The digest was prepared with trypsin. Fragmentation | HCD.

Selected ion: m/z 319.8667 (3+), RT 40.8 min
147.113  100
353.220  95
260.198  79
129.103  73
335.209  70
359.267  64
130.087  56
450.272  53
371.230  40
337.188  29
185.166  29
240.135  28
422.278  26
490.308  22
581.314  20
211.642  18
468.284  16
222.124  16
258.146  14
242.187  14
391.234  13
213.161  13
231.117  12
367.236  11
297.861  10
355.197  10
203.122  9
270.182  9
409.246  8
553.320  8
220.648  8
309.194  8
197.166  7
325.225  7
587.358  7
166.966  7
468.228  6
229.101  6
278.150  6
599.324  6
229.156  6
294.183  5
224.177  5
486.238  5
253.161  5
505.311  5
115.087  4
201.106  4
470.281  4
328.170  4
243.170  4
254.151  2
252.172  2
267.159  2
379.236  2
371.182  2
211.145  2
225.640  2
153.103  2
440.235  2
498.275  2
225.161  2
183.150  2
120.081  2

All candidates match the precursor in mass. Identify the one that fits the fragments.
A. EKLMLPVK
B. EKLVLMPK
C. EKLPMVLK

Select C (EKLPMVLK). The b and y ions that match come to 5 for A, 5 for B and 10 for C.

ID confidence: confident
Interpreted peaks: 147.113 [y1], 260.198 [y2], 359.267 [y3], 490.308 [y4], 587.358 [y5], 294.183 [y5^2], 258.146 [b2], 371.230 [b3], 468.284 [b4], 599.324 [b5], 129.103 [y1-18], 130.087 [y1-17], 242.187 [y2-18], 243.170 [y2-17], 240.135 [b2-18], 353.220 [b3-18], 450.272 [b4-18], 225.640 [b4-18^2], 581.314 [b5-18], 183.150 [internal LP-28], 185.166 [internal VL-28], 201.106 [internal PM-28], 203.122 [internal MV-28], 211.145 [internal LP], 213.161 [internal VL], 229.101 [internal PM], 231.117 [internal MV], 328.170 [internal PMV], 470.281 [internal KLPM]